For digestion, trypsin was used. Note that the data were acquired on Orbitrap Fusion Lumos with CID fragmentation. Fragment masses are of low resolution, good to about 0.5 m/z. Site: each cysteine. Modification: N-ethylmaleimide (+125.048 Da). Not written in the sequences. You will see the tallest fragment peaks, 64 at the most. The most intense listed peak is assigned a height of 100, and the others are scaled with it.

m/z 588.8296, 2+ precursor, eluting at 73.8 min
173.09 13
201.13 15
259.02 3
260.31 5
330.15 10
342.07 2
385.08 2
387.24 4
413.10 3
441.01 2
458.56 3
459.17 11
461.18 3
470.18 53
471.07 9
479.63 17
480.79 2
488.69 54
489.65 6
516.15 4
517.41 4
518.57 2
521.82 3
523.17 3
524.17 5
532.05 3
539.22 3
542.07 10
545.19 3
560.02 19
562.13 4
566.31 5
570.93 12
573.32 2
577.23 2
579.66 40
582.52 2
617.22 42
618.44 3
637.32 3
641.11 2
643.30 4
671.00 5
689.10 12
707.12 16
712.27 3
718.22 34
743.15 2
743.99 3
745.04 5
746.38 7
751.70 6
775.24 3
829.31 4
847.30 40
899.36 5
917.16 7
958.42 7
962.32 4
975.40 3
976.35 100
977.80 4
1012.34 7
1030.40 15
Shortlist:
* SIEETFPILK (99%)
Modified residues: none; Chemical formula: C55H89N11O17; Monoisotopic mass: 1175.6438 Da; Precursor error: +0.7 ppm; Bonds covered: 7 of 9; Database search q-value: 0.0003
Peak annotations:
173.09 13 a2
201.13 15 b2
259.02 3 n/a
260.31 5 n/a
330.15 10 b3
342.07 2 n/a
385.08 2 n/a
387.24 4 n/a
413.10 3 n/a
441.01 2 b4-H2O
458.56 3 n/a
459.17 11 b4
461.18 3 n/a
470.18 53 y4
471.07 9 y4 iso1
479.63 17 y8-H2O²⁺
480.79 2 n/a
488.69 54 y8²⁺
489.65 6 n/a
516.15 4 n/a
517.41 4 n/a
518.57 2 n/a
521.82 3 n/a
523.17 3 n/a
524.17 5 n/a
532.05 3 a5
539.22 3 n/a
542.07 10 b5-H2O
545.19 3 y9²⁺
560.02 19 b5
562.13 4 n/a
566.31 5 n/a
570.93 12 n/a
573.32 2 n/a
577.23 2 n/a
579.66 40 prec-H2O²⁺
582.52 2 n/a
617.22 42 y5
618.44 3 n/a
637.32 3 n/a
641.11 2 n/a
643.30 4 n/a
671.00 5 n/a
689.10 12 b6-H2O
707.12 16 b6
712.27 3 n/a
718.22 34 y6
743.15 2 n/a
743.99 3 n/a
745.04 5 n/a
746.38 7 n/a
751.70 6 n/a
775.24 3 n/a
829.31 4 y7-H2O
847.30 40 y7
899.36 5 b8-H2O
917.16 7 n/a
958.42 7 y8-H2O
962.32 4 n/a
975.40 3 n/a
976.35 100 y8
977.80 4 n/a
1012.34 7 b9-H2O
1030.40 15 b9